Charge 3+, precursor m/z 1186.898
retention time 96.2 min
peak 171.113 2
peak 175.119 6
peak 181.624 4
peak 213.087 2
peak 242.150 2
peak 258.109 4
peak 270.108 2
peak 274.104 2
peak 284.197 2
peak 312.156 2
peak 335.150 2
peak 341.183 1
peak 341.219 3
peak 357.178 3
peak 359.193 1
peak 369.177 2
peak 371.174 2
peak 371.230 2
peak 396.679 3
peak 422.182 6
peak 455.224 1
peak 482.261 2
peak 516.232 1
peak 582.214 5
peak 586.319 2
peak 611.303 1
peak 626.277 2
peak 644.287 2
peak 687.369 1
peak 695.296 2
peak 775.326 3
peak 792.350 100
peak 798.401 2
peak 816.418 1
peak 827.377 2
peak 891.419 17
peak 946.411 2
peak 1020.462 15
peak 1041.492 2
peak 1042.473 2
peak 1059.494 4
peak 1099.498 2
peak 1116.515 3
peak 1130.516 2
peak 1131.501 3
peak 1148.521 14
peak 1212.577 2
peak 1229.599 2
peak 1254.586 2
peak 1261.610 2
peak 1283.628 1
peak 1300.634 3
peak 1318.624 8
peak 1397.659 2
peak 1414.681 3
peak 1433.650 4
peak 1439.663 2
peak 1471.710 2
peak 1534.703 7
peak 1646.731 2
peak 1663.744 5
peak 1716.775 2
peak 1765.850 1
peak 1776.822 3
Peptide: GILSSQTENEGLANGPDVLETDGLQEVPLC(cam)SC(cam)R, confident
Mods: carbamidomethylation on C30 and carbamidomethylation on C32
Formula: C146H240N42O57S2
Calculated monoisotopic mass: 3557.6614 Da
Bonds covered: 27 of 32
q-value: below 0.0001
Neutral mass: 3557.672 Da
Order not fixed by the main ion series: G1-I2, S5-Q6, N9-E10, P16-V18
Fragment assignments:
792.350 y6
891.419 y7
1020.462 y8
1148.521 y9
1318.624 y11
1534.703 y13
422.182 y3
175.119 y1
582.214 y4
1663.744 y14
1433.650 y12
1059.494 b10
258.109 int QE
775.326 y6-NH3
1776.822 y15
1131.501 y9-NH3
1116.515 b11
396.679 y6++
1300.634 b13
357.178 int QEV
1414.681 b14
1261.610 y10
213.087 int PD
284.197 b3
1212.577 b12-NH3
171.113 b2
1042.473 b10-NH3
1471.710 b15
371.230 b4
371.174 int PLC(cam)
270.108 int GPD
1099.498 b11-NH3
1130.516 y9-H2O
1229.599 b12
695.296 y5
369.177 int GPDV
586.319 b6
242.150 int LQ
335.150 y2
1397.659 b14-NH3
798.401 b8-H2O
312.156 int PDV
1041.492 b10-H2O
274.104 int TDG
1646.731 y14-NH3
687.369 b7
816.418 b8

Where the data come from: The sample is from Cricetulus griseus. Recorded for this sample: strain: CHO-K1GS (non-antibody producing); material: cell pellet; medium: CD FortiCHO with 4 mM L-glutamine; treatment: cycloheximide before harvest; dose: 100 µg/ml for 5 min; time: 96 h (exponential phase). Digestion was done with trypsin. For these measurements the instrument was Orbitrap Eclipse and fragmentation was done by HCD.